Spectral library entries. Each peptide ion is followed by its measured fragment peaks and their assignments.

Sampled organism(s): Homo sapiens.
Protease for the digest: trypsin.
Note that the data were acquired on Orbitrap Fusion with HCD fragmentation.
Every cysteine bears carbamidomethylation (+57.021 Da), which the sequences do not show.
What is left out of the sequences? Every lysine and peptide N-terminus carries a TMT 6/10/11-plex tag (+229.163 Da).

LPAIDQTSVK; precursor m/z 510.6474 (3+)
101.071 9 immonium Q
110.071 21
120.081 5
133.061 12
136.076 7
149.530 6
149.537 10
149.543 10
149.550 25
149.557 9
149.563 8
149.570 5
159.092 8
171.076 5
173.453 6
173.462 10
175.119 17
229.118 5 ID internal
230.170 54 cleaved tag
244.093 12 DQ internal
248.180 13
315.260 8 a1
343.254 40 b1
370.231 5
372.281 8
376.275 100 y1
400.277 8
433.298 11
442.321 9
443.791 18
447.313 6
472.303 5
475.249 8
475.344 45 y2
483.349 7 a3
492.267 6
504.335 7
505.302 8
528.844 16
562.377 70 y3
563.301 10
577.352 5
596.433 11 a4
610.369 8
619.377 8
624.428 61 b4
630.855 6
634.340 10
645.348 18
663.424 35 y4
667.389 11
686.896 13
687.399 25
739.456 46 b5
762.397 9
766.457 5
774.455 9 y5-NH3
789.484 7
791.481 6 y5
802.472 5
860.522 7
861.521 24
863.532 33
867.517 14 b6
Reliability: 99%

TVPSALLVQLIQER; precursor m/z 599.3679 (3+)
101.071 4 immonium Q
120.081 6
133.043 6
136.076 10
158.092 4 y1-NH3
159.091 5
170.060 3
173.455 18
173.465 6
175.119 18 y1
185.165 5
193.097 4
227.102 7
228.134 8 VQ internal
230.170 8 cleaved tag
242.150 4 QL internal
243.145 5
286.141 4
288.203 32
304.161 6 y2
331.218 5 b1
334.202 12
341.218 4 LVQ internal
343.207 5
376.275 9
384.722 5 y6-H2O^2+
399.749 12
403.229 5
415.194 3 y3-NH3
430.286 19 b2
432.220 17 y3
433.296 10
444.256 12
456.293 7
529.318 4
545.304 31 y4
548.324 20
589.308 9
596.360 11 b4-H2O
606.288 4
614.369 10 b4
657.416 8 a5
658.388 38 y5
661.411 11
667.397 3 b5-H2O
685.408 91 b5
747.424 12
752.370 5
768.437 5 y6-H2O
769.423 15 y6-NH3
770.499 6 a6
786.447 65 y6
797.489 4
798.492 100 b6
809.394 18
850.479 4
860.508 8
861.513 9
885.516 51 y7
887.509 11
911.576 32 b7
922.478 6
998.598 17 y8
1010.642 7 b8
Reliability: 99%

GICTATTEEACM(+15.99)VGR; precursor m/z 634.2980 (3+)
102.055 12 immonium E
110.071 12
133.043 11 immonium C(cam)
173.456 19
175.119 19 y1
185.092 25 TT-H2O internal
186.644 9
203.103 14 TT internal
213.087 8 TE-H2O internal
230.170 19 cleaved tag
231.097 23 TE internal
232.140 40 y2
248.181 24
276.671 38
285.676 17
319.641 9 y5^2+
322.175 10
331.181 10
331.209 18 y3
357.695 16
372.281 9 a2
376.275 13
400.276 38 b2
408.218 10
414.246 11 y4-CH4SO
417.224 12
444.743 14
449.736 33
458.741 19
469.297 23
473.329 10
478.244 19 y4
560.306 50 b3
574.277 34 y5-CH4SO
617.326 10
638.275 41 y5
643.344 37 b4-H2O
645.313 54 y6-CH4SO
661.354 100 b4
663.352 9
704.396 23 a5
709.313 54 y6
714.379 8 b5-H2O
732.392 97 b5
774.357 62 y7-CH4SO
789.409 10
805.448 12 a6
815.430 31 b6-H2O
833.440 42 b6
838.355 57 y7
872.470 8
872.955 8
873.447 14
885.391 11
903.400 44 y8-CH4SO
916.478 22 b7-H2O
934.484 14 b7
967.398 31 y8
1004.448 36 y9-CH4SO
1063.530 13 b8
1068.445 25 y9
1105.494 24 y10-CH4SO
1169.489 15 y10
1192.571 8 b9
Reliability: 99%

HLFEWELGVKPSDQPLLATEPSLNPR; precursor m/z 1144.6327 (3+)
138.055 11
173.455 72
173.464 29
230.170 77 cleaved tag
272.124 12
272.171 17 y2
339.233 11 a1
367.229 41 b1
435.186 17
480.313 40 b2
627.384 17 b3
628.340 21
683.384 52 y6
703.306 17
756.424 25 b4
802.373 21
835.998 9
849.493 69 b10^2+
849.993 79 b10^2+ isotope
913.477 10 y8
914.490 10
942.495 16
984.512 27 y9
999.050 61 b13^2+
999.550 100 b13^2+ isotope
1046.583 14 y17^2+
1047.080 21 y17^2+ isotope
1049.579 9
1063.079 17 b14^2+
1063.578 29 b14^2+ isotope
1071.543 27 b6
1097.594 14 y10
1124.629 13 y19^2+
1125.128 24 y19^2+ isotope
1138.960 22 prec-NH3^3+
1168.647 15
1181.172 13 y20^2+
1184.630 19 b7
1190.579 12
1210.682 9 y11
1225.189 15
1241.650 17 b8
1254.581 20
1277.608 14
1307.732 38 y12
1338.736 11 y22^2+
1340.712 16 b9
1341.580 17
1390.700 21
1403.754 12
1418.770 15 y13-NH3
1419.764 19 y13-NH3 isotope
1435.792 50 y13
1454.693 31
1476.789 11 y24^2+
1477.281 23 y24^2+ isotope
1533.826 26
1553.767 10
1602.356 15
1637.866 20
1698.986 11
1734.906 44 y16
1735.904 54 y16 isotope
1929.597 9
Reliability: 99%